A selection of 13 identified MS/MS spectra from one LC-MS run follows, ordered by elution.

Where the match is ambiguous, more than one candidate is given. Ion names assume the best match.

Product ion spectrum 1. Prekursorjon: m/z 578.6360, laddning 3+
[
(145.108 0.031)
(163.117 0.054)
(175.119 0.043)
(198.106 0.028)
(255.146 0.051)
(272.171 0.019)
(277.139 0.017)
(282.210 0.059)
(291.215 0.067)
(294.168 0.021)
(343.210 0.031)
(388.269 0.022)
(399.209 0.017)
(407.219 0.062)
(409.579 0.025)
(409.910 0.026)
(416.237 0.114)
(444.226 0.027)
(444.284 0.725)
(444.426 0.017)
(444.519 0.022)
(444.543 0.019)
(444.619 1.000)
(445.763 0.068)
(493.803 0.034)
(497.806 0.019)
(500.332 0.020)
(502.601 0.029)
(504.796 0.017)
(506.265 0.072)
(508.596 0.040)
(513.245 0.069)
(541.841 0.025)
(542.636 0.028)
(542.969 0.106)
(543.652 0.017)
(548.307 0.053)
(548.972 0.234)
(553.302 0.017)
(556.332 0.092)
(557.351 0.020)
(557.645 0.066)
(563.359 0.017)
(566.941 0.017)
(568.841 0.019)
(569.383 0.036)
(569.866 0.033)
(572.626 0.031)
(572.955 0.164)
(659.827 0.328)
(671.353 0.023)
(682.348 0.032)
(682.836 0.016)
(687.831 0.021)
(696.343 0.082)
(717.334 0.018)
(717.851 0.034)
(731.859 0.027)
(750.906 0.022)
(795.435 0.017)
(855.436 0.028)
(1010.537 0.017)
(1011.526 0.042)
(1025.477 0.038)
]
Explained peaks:
y11(2+) 659.827
p-NH3(3+) 572.955
b2 416.237
b10(2+) 696.343
y9(2+) 513.245
y2-NH3 255.146
y1 175.119
y9 1025.477
y3 343.210
p-H2O(3+) 572.626
intact tag 145.108
b11(2+) 731.859
y6 671.353
b10-NH3(2+) 687.831
y2 272.171
y12(2+) 717.334
b2-NH3 399.209
b3 553.302
Shortlist:
#1 (+144.10)-RDHRPPC(+57.02)AQEAPR (good, 90%)
Elemental formula: C68[13C]3H116N27[15N]O21S; Matched intensity: 25%; Bond coverage: 8 of 12; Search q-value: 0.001; Source protein: Sequestosome-1 (SQSTM1, Q13501); Measured neutral mass: 1732.886 Da

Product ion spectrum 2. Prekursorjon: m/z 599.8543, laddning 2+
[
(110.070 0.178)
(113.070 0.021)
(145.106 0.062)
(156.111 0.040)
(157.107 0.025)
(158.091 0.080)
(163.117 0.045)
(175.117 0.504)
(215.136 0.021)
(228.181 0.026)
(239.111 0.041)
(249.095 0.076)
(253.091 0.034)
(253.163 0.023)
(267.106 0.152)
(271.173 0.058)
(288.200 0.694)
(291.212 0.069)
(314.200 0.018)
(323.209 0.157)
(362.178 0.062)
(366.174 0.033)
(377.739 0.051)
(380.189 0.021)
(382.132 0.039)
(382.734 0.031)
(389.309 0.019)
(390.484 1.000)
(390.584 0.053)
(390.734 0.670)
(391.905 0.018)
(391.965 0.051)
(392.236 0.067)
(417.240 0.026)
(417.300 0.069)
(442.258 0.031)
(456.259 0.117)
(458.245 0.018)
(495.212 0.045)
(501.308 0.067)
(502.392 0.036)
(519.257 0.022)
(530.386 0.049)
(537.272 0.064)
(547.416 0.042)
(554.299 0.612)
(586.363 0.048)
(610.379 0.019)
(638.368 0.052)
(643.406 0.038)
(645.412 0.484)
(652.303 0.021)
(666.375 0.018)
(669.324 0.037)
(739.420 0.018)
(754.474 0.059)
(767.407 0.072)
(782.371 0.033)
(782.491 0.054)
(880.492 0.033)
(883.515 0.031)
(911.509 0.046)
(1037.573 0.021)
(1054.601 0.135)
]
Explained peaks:
y2 288.200
y4 554.299
y1 175.117
b3 645.412
Imm-H 110.070
int HE 267.106
b5(2+) 456.259
y1-NH3 158.091
int HE-H2O 249.095
b1 417.300
y4-NH3 537.272
int HEI-H2O 362.178
intact tag 145.106
y2-NH3 271.173
b2 530.386
b5 911.509
int LDHE 495.212
int HE-CO 239.111
int DHE 382.132
y5 669.324
a2 502.392
int DH 253.091
int LDH 366.174
b4-H2O(2+) 382.734
a5 883.515
y3 417.240
y1-H2O 157.107
y5-NH3 652.303
int HEI 380.189
a1 389.309
Shortlist:
#1 (+144.10)-K(+144.10)LDHEIR (good, 90%)
Elemental formula: C47[13C]6H91N15[15N]2O14; Matched intensity: 55%; Bond coverage: 6 of 6; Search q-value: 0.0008; Source protein: Rhotekin (RTKN, Q9BST9); Measured neutral mass: 1197.694 Da

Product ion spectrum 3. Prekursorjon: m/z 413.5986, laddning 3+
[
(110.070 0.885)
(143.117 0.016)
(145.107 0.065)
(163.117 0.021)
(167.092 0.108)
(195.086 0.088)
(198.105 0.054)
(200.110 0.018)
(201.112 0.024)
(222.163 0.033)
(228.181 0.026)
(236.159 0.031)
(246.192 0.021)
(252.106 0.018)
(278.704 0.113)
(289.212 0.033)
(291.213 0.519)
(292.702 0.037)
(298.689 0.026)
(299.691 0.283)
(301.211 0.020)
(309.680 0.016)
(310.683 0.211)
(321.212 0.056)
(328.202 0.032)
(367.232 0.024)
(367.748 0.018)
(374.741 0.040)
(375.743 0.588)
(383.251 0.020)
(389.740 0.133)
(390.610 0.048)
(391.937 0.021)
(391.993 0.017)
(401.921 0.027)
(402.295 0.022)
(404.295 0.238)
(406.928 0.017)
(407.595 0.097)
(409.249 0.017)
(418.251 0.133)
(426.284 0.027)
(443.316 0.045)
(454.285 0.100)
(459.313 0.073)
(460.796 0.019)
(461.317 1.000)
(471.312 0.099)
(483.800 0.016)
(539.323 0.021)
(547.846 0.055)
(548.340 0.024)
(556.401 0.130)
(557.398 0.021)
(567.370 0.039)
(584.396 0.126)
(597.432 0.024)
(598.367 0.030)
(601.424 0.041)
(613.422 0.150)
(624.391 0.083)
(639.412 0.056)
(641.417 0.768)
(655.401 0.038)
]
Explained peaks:
y3 461.317
Imm-H 110.070
b5 641.417
y1 291.213
y4(2+) 299.691
y2 404.295
a5 613.422
b6(2+) 389.740
b7(2+) 418.251
a4 556.401
b4 584.396
int GH-CO 167.092
b3-NH3 454.285
b3 471.312
p-H2O(3+) 407.595
int GH 195.086
b5-NH3 624.391
intact tag 145.107
b5(2+) 321.212
a3 443.316
b4-NH3 567.370
y5 655.401
b4(2+) 292.702
y5(2+) 328.202
b3(2+) 236.159
y4 598.367
b1 301.211
b2-NH3 383.251
int GHG 252.106
b7-H2O(2+) 409.249
Shortlist:
#1 (+144.10)-RVALGHGLK(+144.10) (good, 90%)
Elemental formula: C50[13C]6H99N17[15N]2O12; Matched intensity: 75%; Bond coverage: 7 of 8; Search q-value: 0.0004; Source protein: FACT complex subunit SSRP1 (SSRP1, Q08945); Measured neutral mass: 1237.774 Da

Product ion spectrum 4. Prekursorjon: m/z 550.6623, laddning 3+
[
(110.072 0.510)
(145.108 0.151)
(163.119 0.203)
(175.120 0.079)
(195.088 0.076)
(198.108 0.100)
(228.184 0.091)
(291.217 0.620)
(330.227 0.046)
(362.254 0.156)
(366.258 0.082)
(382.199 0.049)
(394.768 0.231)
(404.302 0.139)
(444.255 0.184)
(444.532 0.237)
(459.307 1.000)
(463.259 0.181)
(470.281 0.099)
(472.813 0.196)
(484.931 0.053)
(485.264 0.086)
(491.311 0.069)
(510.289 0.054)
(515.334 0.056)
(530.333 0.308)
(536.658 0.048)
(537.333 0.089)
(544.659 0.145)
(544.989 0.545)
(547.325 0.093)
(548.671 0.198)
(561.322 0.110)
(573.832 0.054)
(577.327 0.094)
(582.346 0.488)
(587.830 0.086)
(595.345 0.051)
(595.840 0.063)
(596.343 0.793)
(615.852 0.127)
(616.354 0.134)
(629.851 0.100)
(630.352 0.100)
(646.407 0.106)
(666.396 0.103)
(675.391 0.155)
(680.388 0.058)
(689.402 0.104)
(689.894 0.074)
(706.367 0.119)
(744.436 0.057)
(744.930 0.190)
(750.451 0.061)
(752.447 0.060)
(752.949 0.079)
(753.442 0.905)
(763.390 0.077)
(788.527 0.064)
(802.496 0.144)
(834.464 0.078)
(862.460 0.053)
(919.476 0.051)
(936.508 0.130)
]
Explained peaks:
y3 459.307
b8(2+) 596.343
y1 291.217
p-NH3(3+) 544.989
y5(2+) 394.768
y7(2+) 472.813
y2 362.254
y10(2+) 675.391
intact tag 145.108
p-H2O(3+) 544.659
b4 706.367
b3 577.327
y8(2+) 537.333
b8-NH3(2+) 587.830
y4(2+) 366.258
a6 834.464
b5 763.390
y5 788.527
b10(2+) 680.388
b6 862.460
b7 919.476
b5(2+) 382.199
int GK(+144.10) 330.227
Shortlist:
#1 (+144.10)-RFEEGVGK(+144.10)PAK(+144.10) (firm, 99%)
Elemental formula: C66[13C]9H124N19[15N]3O19; Matched intensity: 45%; Bond coverage: 9 of 10; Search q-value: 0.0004; Source protein: Exocyst complex component 8 (EXOC8, Q8IYI6); Measured neutral mass: 1648.965 Da

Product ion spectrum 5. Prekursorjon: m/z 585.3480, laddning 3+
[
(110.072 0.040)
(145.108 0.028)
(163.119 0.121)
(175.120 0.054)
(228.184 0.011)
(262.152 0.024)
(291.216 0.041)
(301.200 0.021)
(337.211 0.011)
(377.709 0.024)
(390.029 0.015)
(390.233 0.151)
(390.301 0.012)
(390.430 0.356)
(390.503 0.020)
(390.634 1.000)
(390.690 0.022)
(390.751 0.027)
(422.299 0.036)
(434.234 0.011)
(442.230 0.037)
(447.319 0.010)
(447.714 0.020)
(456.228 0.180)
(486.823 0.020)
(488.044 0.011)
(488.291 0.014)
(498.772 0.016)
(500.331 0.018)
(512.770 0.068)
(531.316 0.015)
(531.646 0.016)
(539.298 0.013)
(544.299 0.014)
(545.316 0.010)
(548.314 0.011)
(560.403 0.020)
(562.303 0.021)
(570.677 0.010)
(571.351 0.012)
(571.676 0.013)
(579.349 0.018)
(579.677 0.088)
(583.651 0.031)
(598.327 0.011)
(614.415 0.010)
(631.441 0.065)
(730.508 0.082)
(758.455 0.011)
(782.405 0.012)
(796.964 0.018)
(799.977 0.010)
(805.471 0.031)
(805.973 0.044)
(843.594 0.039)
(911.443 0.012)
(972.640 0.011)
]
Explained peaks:
b6(2+) 456.228
p-NH3(3+) 579.677
y5 730.508
b7(2+) 512.770
y4 631.441
y1 175.120
Imm-H 110.072
y6 843.594
y6(2+) 422.299
b8(2+) 562.303
y3 560.403
y7(2+) 486.823
b6-NH3(2+) 447.714
p-H2O(3+) 579.349
b3 544.299
b5 782.405
b6 911.443
y7 972.640
y4-NH3 614.415
y2 447.319
Shortlist:
#1 (+144.10)-NRETHEIVALK(+144.10)R (firm, 99%)
Elemental formula: C70[13C]6H132N24[15N]2O21; Matched intensity: 27%; Bond coverage: 8 of 11; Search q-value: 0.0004; Source protein: Cyclin-dependent kinase 5 (CDK5, Q00535); Measured neutral mass: 1753.022 Da

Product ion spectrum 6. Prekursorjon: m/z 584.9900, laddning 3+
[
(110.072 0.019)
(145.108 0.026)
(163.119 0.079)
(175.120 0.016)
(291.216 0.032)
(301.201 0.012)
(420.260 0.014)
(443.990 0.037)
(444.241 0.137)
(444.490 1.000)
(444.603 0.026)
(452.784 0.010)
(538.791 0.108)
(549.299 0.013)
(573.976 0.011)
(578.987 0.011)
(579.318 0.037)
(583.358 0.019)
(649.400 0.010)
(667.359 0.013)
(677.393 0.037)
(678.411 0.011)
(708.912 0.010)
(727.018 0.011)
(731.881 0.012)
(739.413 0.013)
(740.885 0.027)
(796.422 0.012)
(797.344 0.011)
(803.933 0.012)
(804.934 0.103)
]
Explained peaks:
y7(2+) 538.791
b3 677.393
p-NH3(3+) 579.318
y1 291.216
intact tag 145.108
y2 420.260
y3 549.299
y9(2+) 739.413
b8(2+) 667.359
b9(2+) 731.881
p-H2O(3+) 578.987
a3 649.400
Shortlist:
#1 (+144.10)-MK(+144.10)ELREEEEK(+144.10) (firm, 99%)
Elemental formula: C66[13C]9H129N18[15N]3O24S; Matched intensity: 17%; Bond coverage: 5 of 9; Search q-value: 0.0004; Source protein: Zinc finger matrin-type protein 2 (ZMAT2, Q96NC0); Measured neutral mass: 1751.948 Da

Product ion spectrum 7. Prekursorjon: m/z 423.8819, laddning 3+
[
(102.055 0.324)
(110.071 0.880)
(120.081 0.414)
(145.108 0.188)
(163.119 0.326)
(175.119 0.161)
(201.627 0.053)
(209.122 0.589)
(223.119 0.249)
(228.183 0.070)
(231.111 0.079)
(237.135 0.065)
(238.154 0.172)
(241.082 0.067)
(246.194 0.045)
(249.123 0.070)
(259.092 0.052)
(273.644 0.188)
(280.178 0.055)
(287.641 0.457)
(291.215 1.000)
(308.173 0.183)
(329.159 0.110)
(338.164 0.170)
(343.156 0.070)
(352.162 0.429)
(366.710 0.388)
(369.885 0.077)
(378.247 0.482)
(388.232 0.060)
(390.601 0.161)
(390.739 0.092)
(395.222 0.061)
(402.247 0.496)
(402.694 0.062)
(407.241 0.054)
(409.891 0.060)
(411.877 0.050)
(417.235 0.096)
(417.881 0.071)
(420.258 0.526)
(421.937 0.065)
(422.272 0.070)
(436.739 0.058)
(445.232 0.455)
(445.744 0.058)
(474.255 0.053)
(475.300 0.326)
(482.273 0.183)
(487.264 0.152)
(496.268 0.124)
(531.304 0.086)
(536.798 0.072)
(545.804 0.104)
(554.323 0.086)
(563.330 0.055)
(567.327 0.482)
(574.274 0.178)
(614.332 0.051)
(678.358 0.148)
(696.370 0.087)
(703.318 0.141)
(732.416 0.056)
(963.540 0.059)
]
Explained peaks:
y1 291.215
Imm-H 110.071
y2 420.258
y2-H2O 402.247
y3 567.327
b3(2+) 287.641
b2 445.232
b4(2+) 352.162
Imm-F 120.081
Imm-E 102.055
b2(2+) 223.119
intact tag 145.108
b1 308.173
b3 574.274
y4-H2O 678.358
b4 703.318
a2 417.235
y4 696.370
p-H2O(3+) 417.881
b4-H2O(2+) 343.156
int EE-H2O 241.082
a1 280.178
y2-H2O(2+) 201.627
int EE 259.092
Shortlist:
#1 (+144.10)-YHEEFEK(+144.10) (firm, 99%)
Elemental formula: C53[13C]6H84N12[15N]2O17; Matched intensity: 57%; Bond coverage: 6 of 6; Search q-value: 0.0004; Source protein: LIM and SH3 domain protein 1 (LASP1, Q14847); Measured neutral mass: 1268.624 Da

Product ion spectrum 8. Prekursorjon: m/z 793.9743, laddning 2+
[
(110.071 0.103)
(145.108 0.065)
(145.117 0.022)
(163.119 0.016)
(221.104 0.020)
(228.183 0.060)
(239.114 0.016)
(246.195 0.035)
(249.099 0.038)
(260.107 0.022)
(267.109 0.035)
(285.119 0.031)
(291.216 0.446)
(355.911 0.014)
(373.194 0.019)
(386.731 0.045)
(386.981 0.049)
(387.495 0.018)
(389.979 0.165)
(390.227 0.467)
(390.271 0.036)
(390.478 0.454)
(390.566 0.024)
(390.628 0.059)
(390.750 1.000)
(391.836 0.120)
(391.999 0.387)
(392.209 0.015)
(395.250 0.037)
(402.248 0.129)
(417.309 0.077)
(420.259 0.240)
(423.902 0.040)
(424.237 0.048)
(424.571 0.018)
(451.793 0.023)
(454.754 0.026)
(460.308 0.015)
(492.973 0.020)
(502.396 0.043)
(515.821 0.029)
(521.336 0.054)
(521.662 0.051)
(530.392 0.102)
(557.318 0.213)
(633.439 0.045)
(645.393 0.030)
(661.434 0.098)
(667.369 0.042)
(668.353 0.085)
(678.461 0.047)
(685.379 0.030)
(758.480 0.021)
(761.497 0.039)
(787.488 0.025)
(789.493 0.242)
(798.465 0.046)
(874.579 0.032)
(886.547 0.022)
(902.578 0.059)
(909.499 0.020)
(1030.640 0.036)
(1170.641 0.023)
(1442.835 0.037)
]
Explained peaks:
y1 291.216
b4 789.493
y2 420.259
y3 557.318
y2-H2O 402.248
Imm-H 110.071
b2 530.392
b3 661.434
y4-NH3 668.353
b1 417.309
b5 902.578
y5 798.465
a3 633.439
a2 502.396
y4-H2O 667.369
a4 761.497
b4(2+) 395.250
b6 1030.640
a5 874.579
y4 685.379
b6(2+) 515.821
y6-H2O(2+) 454.754
b5(2+) 451.793
y8 1170.641
y6-NH3 909.499
int LMQ 373.194
Shortlist:
#1 (+144.10)-K(+144.10)LMQLQHEK(+144.10) (firm, 99%)
Elemental formula: C62[13C]9H123N18[15N]3O17S; Matched intensity: 39%; Bond coverage: 8 of 8; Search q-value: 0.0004; Source protein: Coiled-coil domain-containing protein 6 (CCDC6, Q16204); Measured neutral mass: 1585.934 Da

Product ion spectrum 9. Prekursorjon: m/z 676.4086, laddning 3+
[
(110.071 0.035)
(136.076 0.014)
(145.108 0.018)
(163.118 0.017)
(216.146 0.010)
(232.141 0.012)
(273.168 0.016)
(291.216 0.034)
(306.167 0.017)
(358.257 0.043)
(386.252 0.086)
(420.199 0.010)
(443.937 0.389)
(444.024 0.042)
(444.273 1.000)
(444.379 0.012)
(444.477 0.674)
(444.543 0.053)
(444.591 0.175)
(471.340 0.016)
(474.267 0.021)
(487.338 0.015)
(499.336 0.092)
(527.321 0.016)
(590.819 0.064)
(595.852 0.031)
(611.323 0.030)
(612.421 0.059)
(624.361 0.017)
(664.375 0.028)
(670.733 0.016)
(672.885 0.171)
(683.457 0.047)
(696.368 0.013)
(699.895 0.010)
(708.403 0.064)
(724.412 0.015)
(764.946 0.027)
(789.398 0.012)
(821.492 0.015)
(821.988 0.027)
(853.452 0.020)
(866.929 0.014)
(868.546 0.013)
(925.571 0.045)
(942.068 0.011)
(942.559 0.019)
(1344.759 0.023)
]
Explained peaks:
y11(2+) 672.885
b4 499.336
b3 386.252
y12(2+) 708.403
b5 612.421
b6 683.457
y7 925.571
a3 358.257
Imm-H 110.071
y1 291.216
y9(2+) 595.852
y11-NH3(2+) 664.375
y13(2+) 764.946
y14(2+) M+1 821.988
y11 1344.759
intact tag 145.108
y10(2+) 624.361
b2 273.168
a4 471.340
y8(2+) 527.321
p-NH3(3+) 670.733
y3 487.338
y14(2+) 821.492
y6 868.546
int PGHQ 420.199
b1 216.146
y12-NH3(2+) 699.895
Shortlist:
#1 (+144.10)-AGLLLAPGHQGPQRPVK(+144.10) (firm, 99%)
Elemental formula: C86[13C]6H155N27[15N]2O22; Matched intensity: 27%; Bond coverage: 13 of 16; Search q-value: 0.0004; Source protein: Nitric oxide-associated protein 1 (NOA1, Q8NC60); Measured neutral mass: 2026.204 Da

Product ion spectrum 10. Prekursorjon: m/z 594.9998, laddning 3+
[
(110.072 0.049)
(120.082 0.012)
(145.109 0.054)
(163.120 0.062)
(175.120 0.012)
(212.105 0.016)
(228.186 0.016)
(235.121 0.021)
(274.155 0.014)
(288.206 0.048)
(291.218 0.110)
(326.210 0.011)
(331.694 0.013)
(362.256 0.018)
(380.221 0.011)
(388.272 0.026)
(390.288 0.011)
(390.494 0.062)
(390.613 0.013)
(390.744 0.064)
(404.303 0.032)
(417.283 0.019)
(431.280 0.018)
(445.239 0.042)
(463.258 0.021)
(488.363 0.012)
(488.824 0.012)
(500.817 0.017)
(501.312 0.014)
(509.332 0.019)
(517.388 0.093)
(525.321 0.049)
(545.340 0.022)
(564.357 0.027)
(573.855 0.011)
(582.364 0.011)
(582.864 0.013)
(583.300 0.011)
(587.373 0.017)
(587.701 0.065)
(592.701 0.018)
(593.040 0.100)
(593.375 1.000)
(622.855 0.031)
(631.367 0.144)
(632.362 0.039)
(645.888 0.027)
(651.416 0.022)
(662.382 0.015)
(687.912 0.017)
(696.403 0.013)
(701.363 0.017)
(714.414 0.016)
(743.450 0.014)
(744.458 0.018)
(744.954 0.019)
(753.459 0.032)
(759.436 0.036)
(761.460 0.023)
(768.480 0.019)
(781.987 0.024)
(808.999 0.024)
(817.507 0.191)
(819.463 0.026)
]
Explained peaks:
y1 291.218
intact tag 145.109
y3 525.321
Imm-H 110.072
y5 759.436
b7(2+) 463.258
y2 362.256
b5 714.414
y4 662.382
b5-H2O 696.403
y4(2+) 331.694
Imm-F 120.082
y5(2+) 380.221
Shortlist:
#1 (+144.10)-LFHTAPNVPHYAK(+144.10) (good, 90%)
Elemental formula: C79[13C]6H127N21[15N]2O19; Matched intensity: 14%; Bond coverage: 7 of 12; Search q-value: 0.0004; Source protein: Methionine aminopeptidase 1 (METAP1, P53582); Measured neutral mass: 1781.978 Da

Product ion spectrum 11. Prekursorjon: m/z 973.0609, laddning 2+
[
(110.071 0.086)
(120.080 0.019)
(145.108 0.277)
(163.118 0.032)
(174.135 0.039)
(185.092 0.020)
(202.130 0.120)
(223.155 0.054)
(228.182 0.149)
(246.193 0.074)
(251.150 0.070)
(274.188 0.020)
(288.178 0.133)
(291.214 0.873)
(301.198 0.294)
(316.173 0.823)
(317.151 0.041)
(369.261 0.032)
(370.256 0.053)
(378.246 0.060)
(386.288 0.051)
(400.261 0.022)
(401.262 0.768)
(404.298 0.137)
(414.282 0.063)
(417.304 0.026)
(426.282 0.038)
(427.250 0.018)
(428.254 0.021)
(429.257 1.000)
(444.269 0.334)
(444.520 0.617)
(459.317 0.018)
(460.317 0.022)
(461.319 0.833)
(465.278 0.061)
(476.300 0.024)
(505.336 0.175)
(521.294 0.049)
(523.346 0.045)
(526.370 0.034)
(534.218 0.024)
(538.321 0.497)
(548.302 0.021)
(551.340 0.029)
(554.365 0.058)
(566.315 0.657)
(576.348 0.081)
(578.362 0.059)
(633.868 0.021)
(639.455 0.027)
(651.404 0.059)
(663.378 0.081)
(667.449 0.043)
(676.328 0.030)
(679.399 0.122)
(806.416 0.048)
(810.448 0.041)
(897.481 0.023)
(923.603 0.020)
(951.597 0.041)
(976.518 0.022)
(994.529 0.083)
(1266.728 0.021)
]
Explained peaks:
b3 429.257
y1 291.214
y3 461.319
b2 316.173
a3 401.262
b4 566.315
a4 538.321
intact tag 145.108
y2 404.298
a2 288.178
b5 679.399
b1 202.130
Imm-H 110.071
y8 994.529
y4 576.348
y5 663.378
int IH 251.150
a5 651.404
int IH-CO 223.155
int K(+144.10)P 370.256
y2-H2O 386.288
int HLK(+144.10) 523.346
y6 810.448
b6 951.597
a1 174.135
int PSFSD 534.218
y7 897.481
y8-H2O 976.518
y9(2+) 633.868
y9 1266.728
b4-H2O 548.302
a6 923.603
int PS 185.092
y1-NH3 274.188
Imm-F 120.080
Shortlist:
#1 (+144.10)-GNIHLK(+144.10)PSFSDGLK(+144.10) (firm, 99%)
Elemental formula: C80[13C]9H145N22[15N]3O23; Matched intensity: 74%; Bond coverage: 13 of 13; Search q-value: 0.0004; Source protein: Integrin beta-4 (ITGB4, P16144); Measured neutral mass: 1944.107 Da

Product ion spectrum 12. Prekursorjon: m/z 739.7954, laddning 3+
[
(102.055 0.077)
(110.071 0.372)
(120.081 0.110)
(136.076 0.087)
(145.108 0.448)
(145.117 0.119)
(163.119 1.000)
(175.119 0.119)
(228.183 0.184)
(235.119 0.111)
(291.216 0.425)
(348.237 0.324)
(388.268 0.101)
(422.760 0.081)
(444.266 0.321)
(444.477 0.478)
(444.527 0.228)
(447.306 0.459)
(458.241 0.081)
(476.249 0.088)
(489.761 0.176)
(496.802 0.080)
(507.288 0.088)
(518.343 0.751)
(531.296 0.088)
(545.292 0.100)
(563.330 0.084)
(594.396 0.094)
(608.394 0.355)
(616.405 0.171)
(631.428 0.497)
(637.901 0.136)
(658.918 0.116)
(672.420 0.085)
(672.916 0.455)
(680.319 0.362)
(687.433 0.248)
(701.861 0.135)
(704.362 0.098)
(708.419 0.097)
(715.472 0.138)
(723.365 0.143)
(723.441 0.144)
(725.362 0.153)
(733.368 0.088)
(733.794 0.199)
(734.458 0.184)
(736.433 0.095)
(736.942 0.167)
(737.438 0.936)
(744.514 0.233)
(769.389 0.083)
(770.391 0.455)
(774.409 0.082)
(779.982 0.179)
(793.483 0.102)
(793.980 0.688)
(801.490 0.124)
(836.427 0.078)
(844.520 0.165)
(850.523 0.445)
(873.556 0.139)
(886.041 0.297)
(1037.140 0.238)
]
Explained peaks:
b9(2+) 737.438
y4 518.343
b10(2+) 793.980
y5 631.428
y3 447.306
b8(2+) 672.916
b11(2+) 850.523
y1 291.216
b7(2+) 608.394
y2 348.237
b12(2+) 886.041
y10(2+) 687.433
y6 744.514
p-H2O(3+) 733.794
b3 616.405
b5 844.520
y7 873.556
b4 715.472
y9(2+) 637.901
y12(2+) 801.490
b5(2+) 422.760
Imm-E 102.055
Shortlist:
#1 (+144.10)-AQK(+144.10)VEVK(+144.10)EELLAVGK(+144.10) (firm, 99%)
Elemental formula: C89[13C]12H177N23[15N]4O27; Matched intensity: 49%; Bond coverage: 12 of 14; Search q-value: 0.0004; Source protein: Proliferation marker protein Ki-67 (MKI67, P46013); Measured neutral mass: 2216.364 Da

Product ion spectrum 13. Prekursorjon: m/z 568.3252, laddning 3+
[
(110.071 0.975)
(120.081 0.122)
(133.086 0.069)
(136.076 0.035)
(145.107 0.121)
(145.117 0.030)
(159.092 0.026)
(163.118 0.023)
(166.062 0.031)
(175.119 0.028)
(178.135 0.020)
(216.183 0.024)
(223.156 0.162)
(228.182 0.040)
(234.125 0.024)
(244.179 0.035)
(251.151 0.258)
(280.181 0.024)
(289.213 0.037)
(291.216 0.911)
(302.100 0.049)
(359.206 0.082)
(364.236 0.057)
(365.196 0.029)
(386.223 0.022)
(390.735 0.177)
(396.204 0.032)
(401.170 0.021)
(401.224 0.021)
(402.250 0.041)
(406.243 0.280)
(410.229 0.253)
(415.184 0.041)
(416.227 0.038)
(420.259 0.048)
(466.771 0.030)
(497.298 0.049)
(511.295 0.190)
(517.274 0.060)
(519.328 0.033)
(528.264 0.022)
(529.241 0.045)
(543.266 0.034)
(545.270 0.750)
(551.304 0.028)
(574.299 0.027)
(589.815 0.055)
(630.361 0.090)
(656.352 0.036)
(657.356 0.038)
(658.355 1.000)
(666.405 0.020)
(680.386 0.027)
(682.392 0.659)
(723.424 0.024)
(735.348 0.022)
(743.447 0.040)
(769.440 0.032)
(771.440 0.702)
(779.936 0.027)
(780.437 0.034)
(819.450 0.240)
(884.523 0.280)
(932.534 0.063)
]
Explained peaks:
b5 658.355
Imm-H 110.071
y1 291.216
b4 545.270
b6 771.440
y4 682.392
b7 884.523
y2 406.243
int LH 251.151
y5(2+) 410.229
y5 819.450
b8(2+) 511.295
int LH-CO 223.156
a5 630.361
b2 359.206
y6 932.534
a4 517.274
int ILH 364.236
int DGE 302.100
int HLYD 529.241
int DGEI 415.184
a6 743.447
b3 416.227
Imm-Y 136.076
b1 244.179
y6(2+) 466.771
a1 216.183
y5-H2O(2+) 401.224
Shortlist:
#1 (+144.10)-VDGEIILHLYDK(+144.10) (firm, 99%)
Elemental formula: C73[13C]6H127N17[15N]2O22; Matched intensity: 83%; Bond coverage: 10 of 11; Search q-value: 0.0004; Source protein: Asparagine synthetase [glutamine-hydrolyzing] (ASNS, P08243); Measured neutral mass: 1701.954 Da

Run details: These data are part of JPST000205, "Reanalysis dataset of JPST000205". Taxonomy: Homo sapiens. Quantitative proteomics comparing a metastatic clone of the colorectal cancer cell line HCT116 with its non-metastatic parent clone. Samples were iTRAQ 4-plex labelled (metastatic: 116/117. iTRAQ 4-plex labelled peptides from HCT116 clones, SCX fractionation, reversed-phase LC-MS/MS on LTQ Orbitrap Velos with HCD (and CID) fragmentation. The sample: strain: HCT116; material: cells; health: colorectal cancer; itraq mix: metastatic clone (116, 117) vs non-metastatic parent clone (114, 115). Protease used: trypsin. Which instrument? LTQ Orbitrap Velos.